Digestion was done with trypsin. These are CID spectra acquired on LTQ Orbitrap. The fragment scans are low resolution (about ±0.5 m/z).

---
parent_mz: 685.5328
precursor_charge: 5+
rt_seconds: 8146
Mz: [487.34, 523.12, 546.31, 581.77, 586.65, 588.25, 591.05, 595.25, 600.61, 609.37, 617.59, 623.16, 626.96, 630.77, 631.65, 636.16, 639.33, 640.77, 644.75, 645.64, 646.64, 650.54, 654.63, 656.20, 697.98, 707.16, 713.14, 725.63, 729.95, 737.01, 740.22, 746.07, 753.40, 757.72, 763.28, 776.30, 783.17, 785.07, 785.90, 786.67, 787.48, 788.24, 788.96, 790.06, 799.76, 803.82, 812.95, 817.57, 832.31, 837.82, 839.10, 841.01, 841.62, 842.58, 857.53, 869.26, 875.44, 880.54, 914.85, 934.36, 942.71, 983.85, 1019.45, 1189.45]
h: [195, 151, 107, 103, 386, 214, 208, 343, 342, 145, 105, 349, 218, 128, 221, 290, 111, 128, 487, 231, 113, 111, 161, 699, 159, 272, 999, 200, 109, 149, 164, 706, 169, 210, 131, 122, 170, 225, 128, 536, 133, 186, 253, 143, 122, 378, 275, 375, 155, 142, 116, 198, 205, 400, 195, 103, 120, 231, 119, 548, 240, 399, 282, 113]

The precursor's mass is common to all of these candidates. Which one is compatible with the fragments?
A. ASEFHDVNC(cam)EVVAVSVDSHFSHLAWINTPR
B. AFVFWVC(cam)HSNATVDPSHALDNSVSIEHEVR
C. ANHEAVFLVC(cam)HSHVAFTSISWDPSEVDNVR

Choose A, ASEFHDVNC(cam)EVVAVSVDSHFSHLAWINTPR. Tally of matched b and y ions: 21 for A, 7 for B and 6 for C.

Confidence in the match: 99%
Peak annotations: 487.34 y4, 600.61 y5, 623.16 y16³⁺, 656.20 y17³⁺, 713.14 y19³⁺, 746.07 y20³⁺, 786.67 y6, 787.48 y6 M+1, 842.58 y22³⁺, 857.53 y7, 880.54 y23³⁺ or b24³⁺, 934.36 y16²⁺, 983.85 y17²⁺, 1019.45 y18²⁺